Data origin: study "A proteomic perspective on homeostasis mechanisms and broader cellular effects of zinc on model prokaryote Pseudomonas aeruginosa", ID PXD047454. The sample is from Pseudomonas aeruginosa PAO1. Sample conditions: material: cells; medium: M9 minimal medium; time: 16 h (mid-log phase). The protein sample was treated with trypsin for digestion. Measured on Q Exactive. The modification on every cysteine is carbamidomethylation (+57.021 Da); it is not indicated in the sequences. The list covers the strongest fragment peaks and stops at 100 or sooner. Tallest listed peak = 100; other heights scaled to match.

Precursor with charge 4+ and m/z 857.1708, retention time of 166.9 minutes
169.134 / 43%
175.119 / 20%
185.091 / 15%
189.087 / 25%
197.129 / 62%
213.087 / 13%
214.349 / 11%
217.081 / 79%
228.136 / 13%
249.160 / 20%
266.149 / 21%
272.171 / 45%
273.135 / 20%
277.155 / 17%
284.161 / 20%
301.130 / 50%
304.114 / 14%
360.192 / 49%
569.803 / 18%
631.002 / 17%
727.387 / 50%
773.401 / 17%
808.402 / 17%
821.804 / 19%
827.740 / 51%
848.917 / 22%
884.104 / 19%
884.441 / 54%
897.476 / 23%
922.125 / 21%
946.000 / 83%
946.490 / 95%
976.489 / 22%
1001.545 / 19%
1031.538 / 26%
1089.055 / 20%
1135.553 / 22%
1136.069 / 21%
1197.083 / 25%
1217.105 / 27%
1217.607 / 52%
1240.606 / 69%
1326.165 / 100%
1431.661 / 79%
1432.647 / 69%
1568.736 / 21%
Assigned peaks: 175.119 y1 | 272.171 y2 | 727.387 y6 | 1217.607 y10 | 897.476 y15^2+ | 946.000 y16^2+ | 631.002 y16^3+ | 1031.538 y18^2+ | 1089.055 y19^2+ | 1197.083 y21^2+ | 1240.606 y22^2+ | 884.104 y24^3+ | 217.081 b2 | 304.114 b3 | 946.490 b9 | 1568.736 b29-H2O^2+ | 189.087 a2 | 169.134 int(PV-CO) | 185.091 int(SP) | 197.129 int(PV) | 228.136 int(QV) | 249.160 int(YL-CO) | 266.149 int(SPV-H2O) | 277.155 int(YL) | 284.161 int(SPV) | 360.192 int(PVY) | 884.441 y24^3+ iso1
Best match: SESPVYLGLSSEDGNPHLGRLDFLDNQVNPR (0.90)
Mods: none
Calculated mass: 3424.6648 Da
Mass error: -3.1 ppm
Backbone bonds with an ion: 13 of 30
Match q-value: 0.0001
From protein: Resistance-Nodulation-Cell Division (RND) multidrug efflux membrane fusion protein MexE (mexE, Q9I0Y9)
Precursor neutral mass: 3424.654 Da
Order not shown by the fragments: S1-E2, P4-L7, G8-L9, S11-E12, G14-N15, H17-L21, D22-D25, N26-N29